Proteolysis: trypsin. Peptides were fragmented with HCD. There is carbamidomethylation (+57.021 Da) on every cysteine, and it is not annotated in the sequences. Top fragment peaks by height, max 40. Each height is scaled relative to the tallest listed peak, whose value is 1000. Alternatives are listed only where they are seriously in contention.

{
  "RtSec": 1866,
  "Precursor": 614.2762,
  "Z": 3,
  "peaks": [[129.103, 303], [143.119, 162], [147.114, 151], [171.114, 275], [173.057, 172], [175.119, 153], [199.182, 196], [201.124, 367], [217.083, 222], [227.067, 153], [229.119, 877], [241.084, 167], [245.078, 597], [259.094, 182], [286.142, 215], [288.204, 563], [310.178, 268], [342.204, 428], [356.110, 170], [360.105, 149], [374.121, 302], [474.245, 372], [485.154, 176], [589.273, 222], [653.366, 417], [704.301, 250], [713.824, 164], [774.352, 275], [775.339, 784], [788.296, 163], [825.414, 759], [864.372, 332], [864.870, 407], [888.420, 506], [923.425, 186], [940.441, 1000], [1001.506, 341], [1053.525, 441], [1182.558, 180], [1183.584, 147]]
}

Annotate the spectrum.
147.114 is y1 +K, 310.178 is y2 +Y, 653.366 is y5 +TNK, 825.414 is y7 +GD, 940.441 is y8 +D, 1053.525 is y9 +I, 713.824 is y12++ +DEE, 864.372 is y15++ +GDE, 171.114 is b2 +LG, 286.142 is b3 +D, 788.296 is b7, 129.103 is y1-H2O, 923.425 is y8-NH3, 143.119 is a2, 356.110 is int(EDE-H2O), 360.105 is int(DED), 374.121 is int(EDE), 864.870 is y15++ M+1

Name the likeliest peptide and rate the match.
#1 LGDEDEEIDGDTNKYK 99%